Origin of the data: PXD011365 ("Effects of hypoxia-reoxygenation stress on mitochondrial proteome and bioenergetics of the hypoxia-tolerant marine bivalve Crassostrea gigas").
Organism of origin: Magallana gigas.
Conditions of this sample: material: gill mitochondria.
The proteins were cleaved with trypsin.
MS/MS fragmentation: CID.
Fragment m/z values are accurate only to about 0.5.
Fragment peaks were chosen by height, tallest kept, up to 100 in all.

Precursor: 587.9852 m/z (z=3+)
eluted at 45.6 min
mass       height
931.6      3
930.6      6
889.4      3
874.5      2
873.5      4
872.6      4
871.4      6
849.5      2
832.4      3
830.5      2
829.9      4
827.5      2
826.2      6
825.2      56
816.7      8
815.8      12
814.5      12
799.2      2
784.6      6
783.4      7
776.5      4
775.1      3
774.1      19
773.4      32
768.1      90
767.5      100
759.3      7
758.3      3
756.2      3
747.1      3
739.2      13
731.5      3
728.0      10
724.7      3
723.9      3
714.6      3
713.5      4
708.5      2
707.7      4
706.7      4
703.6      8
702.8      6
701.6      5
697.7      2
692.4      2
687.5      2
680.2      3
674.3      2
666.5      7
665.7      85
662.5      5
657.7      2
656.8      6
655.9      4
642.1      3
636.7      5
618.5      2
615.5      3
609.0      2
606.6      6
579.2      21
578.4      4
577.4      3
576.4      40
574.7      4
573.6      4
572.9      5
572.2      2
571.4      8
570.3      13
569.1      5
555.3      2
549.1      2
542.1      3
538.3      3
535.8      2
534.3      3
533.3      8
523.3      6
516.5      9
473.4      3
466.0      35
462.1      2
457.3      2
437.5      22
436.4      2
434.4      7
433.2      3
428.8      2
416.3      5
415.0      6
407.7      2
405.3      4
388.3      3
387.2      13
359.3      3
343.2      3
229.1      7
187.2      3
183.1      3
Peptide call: IDGFGKITGPNEVTVSK
Assignment confidence: 99%
Modifications: none | Molecular formula: C78H128N20O26 | Error: +1.6 ppm | Intensity explained: 42% | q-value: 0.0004
Peak assignments:
mz,ion
533.3,y5
873.5,y8
437.5,y8²⁺
930.6,y9
466.0,y9²⁺
516.5,y10²⁺
665.7,y13²⁺
739.2,y14²⁺
767.5,y15²⁺
825.2,y16²⁺
229.1,b2
433.2,b4
731.5,b7
832.4,b8
889.4,b9
814.5,b8-H2O
534.3,y5+i
874.5,y8+i
931.6,y9+i